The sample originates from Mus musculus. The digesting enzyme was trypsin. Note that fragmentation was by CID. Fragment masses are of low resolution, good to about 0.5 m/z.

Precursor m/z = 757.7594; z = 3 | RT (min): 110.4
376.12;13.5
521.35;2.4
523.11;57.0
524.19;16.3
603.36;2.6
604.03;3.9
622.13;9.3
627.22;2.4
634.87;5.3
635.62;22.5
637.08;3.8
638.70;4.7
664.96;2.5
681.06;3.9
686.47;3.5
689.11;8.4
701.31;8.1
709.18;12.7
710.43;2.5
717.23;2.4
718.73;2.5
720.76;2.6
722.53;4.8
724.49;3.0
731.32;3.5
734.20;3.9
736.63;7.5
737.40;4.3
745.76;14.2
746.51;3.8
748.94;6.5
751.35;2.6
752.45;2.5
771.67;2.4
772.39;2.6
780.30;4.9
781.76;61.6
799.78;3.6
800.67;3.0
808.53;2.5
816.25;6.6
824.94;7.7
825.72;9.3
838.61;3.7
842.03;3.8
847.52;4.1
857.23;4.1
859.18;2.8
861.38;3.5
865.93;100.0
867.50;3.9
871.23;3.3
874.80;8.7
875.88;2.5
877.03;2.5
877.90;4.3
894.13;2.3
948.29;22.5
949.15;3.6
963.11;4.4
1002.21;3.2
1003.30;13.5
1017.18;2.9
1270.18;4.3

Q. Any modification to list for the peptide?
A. Yep: a TMT 6/10/11-plex tag on the N-terminus and a TMT 6/10/11-plex tag on K16.

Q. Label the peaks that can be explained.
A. 376.12 [y1], 523.11 [y2], 524.19 [y2 isotope], 622.13 [y3], 689.11 [b10 2+], 709.18 [y4], 780.30 [y5], 781.76 [b12 2+], 825.72 [b13 2+], 865.93 [b14-H2O 2+], 874.80 [b14 2+], 948.29 [b15 2+]

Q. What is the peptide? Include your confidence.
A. [TMT6plex]-NEYLLTLEATNASVFK[TMT6plex] (prob. 99%)

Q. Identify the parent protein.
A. SLIT-ROBO Rho GTPase-activating protein 1 (Srgap1, Q91Z69), residues 241 to 256.

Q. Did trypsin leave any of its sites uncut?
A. No, none.